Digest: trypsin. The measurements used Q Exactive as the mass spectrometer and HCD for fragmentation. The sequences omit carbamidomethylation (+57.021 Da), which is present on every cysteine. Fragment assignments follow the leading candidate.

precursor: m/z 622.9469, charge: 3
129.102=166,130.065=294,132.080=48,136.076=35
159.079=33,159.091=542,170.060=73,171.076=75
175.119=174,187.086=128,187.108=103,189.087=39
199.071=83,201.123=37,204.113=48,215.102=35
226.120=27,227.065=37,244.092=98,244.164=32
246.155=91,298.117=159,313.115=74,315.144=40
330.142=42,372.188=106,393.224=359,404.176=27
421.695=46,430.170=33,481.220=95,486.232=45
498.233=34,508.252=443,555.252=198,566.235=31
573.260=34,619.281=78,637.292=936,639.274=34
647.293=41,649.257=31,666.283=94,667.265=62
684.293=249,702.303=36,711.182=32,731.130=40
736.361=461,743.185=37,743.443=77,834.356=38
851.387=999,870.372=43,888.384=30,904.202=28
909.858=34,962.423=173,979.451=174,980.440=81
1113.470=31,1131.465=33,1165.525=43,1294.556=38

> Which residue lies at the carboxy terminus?
R (arginine).

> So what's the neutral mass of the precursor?
Mass (neutral) 1865.819 Da, computed as (m/z − 1.00728) × 3.

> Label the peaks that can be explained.
175.119 = y1 +R; 246.155 = y2 +A; 393.224 = y3 +F; 508.252 = y4 +D; 637.292 = y5 +E; 736.361 = y6 +V; 851.387 = y7 +D; 979.451 = y8 +Q; 1165.525 = y9 +W; 1294.556 = y10 +E; 573.260 = b4; 702.303 = b5 +E; 888.384 = b6 +W; 1131.465 = b8 +QD; 566.235 = b8 2+; 619.281 = y5-H2O; 834.356 = y7-NH3; 962.423 = y8-NH3; 481.220 = y8-H2O 2+; 639.274 = y10-NH3 2+; 199.071 = b2-H2O; 313.115 = b3-H2O; 555.252 = b4-H2O; 684.293 = b5-H2O; 870.372 = b6-H2O; 189.087 = a2; 187.108 = internal DV-CO; 215.102 = internal DV; 244.092 = internal QD; 315.144 = internal WQ; 372.188 = internal K(+114.04)E; 430.170 = internal WQD; 486.232 = internal NK(+114.04)E; 159.091 = W immonium

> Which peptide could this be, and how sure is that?
ESNK(+114.04)EWQDVEDFAR
ID confidence: 99%

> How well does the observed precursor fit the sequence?
The calculated value is m/z 622.9466, and the resulting error is +0.5 ppm.

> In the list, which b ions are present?
b4, b5, b6 and b8.